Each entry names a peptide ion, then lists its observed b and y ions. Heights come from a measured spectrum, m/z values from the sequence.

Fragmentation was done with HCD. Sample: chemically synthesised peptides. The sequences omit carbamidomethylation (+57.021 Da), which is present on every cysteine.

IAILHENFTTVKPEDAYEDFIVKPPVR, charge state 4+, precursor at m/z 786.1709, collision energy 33
> 175.1190 = 21 [y1]
> 185.1284 = 22 [b2]
> 186.1237 = 3 [y3(2+)]
> 234.6501 = 7 [y4(2+)]
> 298.2125 = 15 [b3]
> 298.6976 = 4 [y5(2+)]
> 371.2401 = 5 [y3]
> 404.7738 = 3 [y7(2+)]
> 468.2929 = 100 [y4]
> 478.3080 = 8 [y8(2+)]
> 548.3555 = 8 [b5]
> 592.3052 = 8 [y15(3+)]
> 596.3879 = 38 [y5]
> 648.3351 = 3 [b17(3+)]
> 677.3981 = 3 [b6]
> 681.8745 = 4 [y11(2+)]
> 695.4563 = 44 [y6]
> 774.9065 = 3 [y13(2+)]
> 791.4410 = 5 [b7]
> 808.5403 = 14 [y7]
> 865.4427 = 4 [y22(3+)]
> 887.9542 = 29 [y15(2+)]
> 890.4674 = 7 [b16(2+)]
> 911.1290 = 7 [y23(3+)]
> 938.5094 = 8 [b8]
> 952.0016 = 8 [y16(2+)]
> 955.6088 = 7 [y8]
> 1036.5204 = 4 [b18(2+)]
> 1039.5571 = 4 [b9]
> 1070.6357 = 12 [y9]
> 1094.0338 = 19 [b19(2+)]
> 1140.6047 = 9 [b10]
> 1167.5681 = 6 [b20(2+)]
> 1199.6783 = 12 [y10]
> 1239.6732 = 10 [b11]
> 1362.7416 = 4 [y11]
> 1433.7787 = 4 [y12]
> 1548.8057 = 5 [y13]
> 1774.9010 = 3 [y15]

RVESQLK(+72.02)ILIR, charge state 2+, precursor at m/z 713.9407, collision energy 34
> 175.1190 = 100 [y1]
> 288.2030 = 9 [y2]
> 385.2194 = 15 [b3]
> 457.2587 = 14 [b7(2+)]
> 713.3940 = 65 [b6]
> 913.5101 = 15 [b7]
> 1026.5942 = 23 [b8]
> 1042.6619 = 17 [y8]
> 1139.6783 = 20 [b9]
> 1171.7045 = 15 [y9]
> 1252.7623 = 16 [b10]
> 1270.7729 = 14 [y10]

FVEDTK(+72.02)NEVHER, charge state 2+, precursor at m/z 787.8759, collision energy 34
> 175.1190 = 73 [y1]
> 247.1441 = 45 [b2]
> 304.1616 = 29 [y2]
> 376.1867 = 6 [b3]
> 441.2205 = 44 [y3]
> 491.2137 = 5 [b4]
> 492.2489 = 5 [y7(2+)]
> 540.2889 = 27 [y4]
> 542.7727 = 13 [y8(2+)]
> 592.2613 = 5 [b5]
> 600.2862 = 8 [y9(2+)]
> 664.8075 = 14 [y10(2+)]
> 669.3315 = 23 [y5]
> 714.3417 = 7 [y11(2+)]
> 783.3744 = 59 [y6]
> 983.4905 = 38 [y7]
> 1035.4629 = 3 [b8]
> 1084.5382 = 46 [y8]
> 1199.5651 = 60 [y9]
> 1328.6077 = 100 [y10]
> 1427.6761 = 4 [y11]

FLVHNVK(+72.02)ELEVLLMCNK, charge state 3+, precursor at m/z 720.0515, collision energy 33
> 147.1128 = 100 [y1]
> 261.1557 = 33 [y2]
> 261.1598 = 33 [b2]
> 520.2822 = 28 [b8(2+)]
> 624.8199 = 30 [y10(2+)]
> 641.3455 = 18 [b10(2+)]
> 710.3984 = 25 [b6]
> 1039.5571 = 66 [b8]
> 1152.6411 = 30 [b9]
> 1281.6837 = 24 [b10]